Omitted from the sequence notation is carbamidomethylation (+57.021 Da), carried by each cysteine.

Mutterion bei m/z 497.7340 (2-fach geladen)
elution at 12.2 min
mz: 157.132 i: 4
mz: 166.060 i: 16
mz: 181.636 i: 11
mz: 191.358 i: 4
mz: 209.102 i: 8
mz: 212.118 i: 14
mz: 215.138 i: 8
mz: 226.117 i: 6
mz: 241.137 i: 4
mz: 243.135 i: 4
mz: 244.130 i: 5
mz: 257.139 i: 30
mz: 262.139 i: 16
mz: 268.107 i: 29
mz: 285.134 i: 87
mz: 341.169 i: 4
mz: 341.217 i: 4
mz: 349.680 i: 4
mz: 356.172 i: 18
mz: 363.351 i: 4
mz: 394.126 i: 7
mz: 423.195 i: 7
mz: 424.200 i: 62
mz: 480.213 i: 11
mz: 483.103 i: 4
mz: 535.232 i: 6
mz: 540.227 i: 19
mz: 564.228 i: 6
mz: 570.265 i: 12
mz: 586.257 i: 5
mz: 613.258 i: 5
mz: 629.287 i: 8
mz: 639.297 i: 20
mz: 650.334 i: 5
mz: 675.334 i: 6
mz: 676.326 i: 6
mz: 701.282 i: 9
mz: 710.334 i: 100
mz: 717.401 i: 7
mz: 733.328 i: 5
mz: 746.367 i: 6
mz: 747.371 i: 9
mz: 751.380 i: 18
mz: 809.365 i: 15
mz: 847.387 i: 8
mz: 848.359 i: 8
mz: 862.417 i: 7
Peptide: FHAVDYDK
How sure: secure, 99%
Molecular formula: C46H63N11O14
Precursor mass error: -2.2 ppm
Backbone bonds with an ion: 7 of 7
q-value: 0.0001
Observed mass: 993.453 Da
Explained peaks:
209.102,int(HA)
244.130,y2-H2O
257.139,a2
262.139,y2
285.134,b2
356.172,b3
394.126,int(DYD)
423.195,int(HAVD)
424.200,y7++
540.227,y4
570.265,b5
639.297,y5
710.334,y6
733.328,b6
847.387,y7
848.359,b7

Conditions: Sample from Saccharomyces cerevisiae. Sample conditions: strain: BY4741; material: isolated vacuoles; genotype: vps35 deletion; time: stationary phase. Digestion was done with trypsin. The peptide ions were fragmented by HCD; the mass spectrometer was Orbitrap Eclipse.